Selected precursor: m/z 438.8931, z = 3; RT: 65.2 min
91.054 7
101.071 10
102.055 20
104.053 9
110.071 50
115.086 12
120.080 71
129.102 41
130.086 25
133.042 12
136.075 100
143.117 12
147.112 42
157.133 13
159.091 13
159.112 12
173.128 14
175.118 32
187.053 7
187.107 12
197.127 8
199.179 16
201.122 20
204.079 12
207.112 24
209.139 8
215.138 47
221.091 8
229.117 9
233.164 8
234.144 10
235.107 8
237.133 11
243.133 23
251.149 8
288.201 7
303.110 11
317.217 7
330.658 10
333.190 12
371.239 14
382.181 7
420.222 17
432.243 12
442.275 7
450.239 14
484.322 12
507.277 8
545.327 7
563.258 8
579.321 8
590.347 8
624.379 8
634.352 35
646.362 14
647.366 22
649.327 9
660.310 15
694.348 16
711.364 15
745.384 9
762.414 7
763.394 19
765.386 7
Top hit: C[Carbamidomethyl]AAIHLMGNLSK
Est. probability: 99%
PTMs: carbamidomethylation on C1
Formula: C55H95N17O16S2
Monoisotopic mass: 1313.6584 Da
Mass error: -0.7 ppm
Explained intensity: 23%
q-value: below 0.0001
Source protein: Maestro heat-like repeat family member 1 (mroh1, A0A671WT89)
Protein positions: 1467-1478
Organism: Sparus aurata
Order not fixed by the main ion series: C1-A3, M7-L10
Fragment assignments: 104.053: Imm-M | 110.071: Imm-H | 129.102: y1-H2O | 130.086: y1-NH3 | 133.042: a1 | 147.112: y1 | 204.079: a2 | 234.144: y2 | 303.110: b3 | 450.239: y8 2+ | 649.327: y6 | 745.384: y7-NH3 | 762.414: y7

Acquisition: The sample was sourced from Sparus aurata. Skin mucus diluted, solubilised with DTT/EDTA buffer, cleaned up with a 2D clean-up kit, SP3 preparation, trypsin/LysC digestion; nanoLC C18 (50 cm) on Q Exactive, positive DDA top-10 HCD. Sample details: material: skin mucus; treatment: hypoxia. Proteolysis: trypsin. Spectrometer: Q Exactive.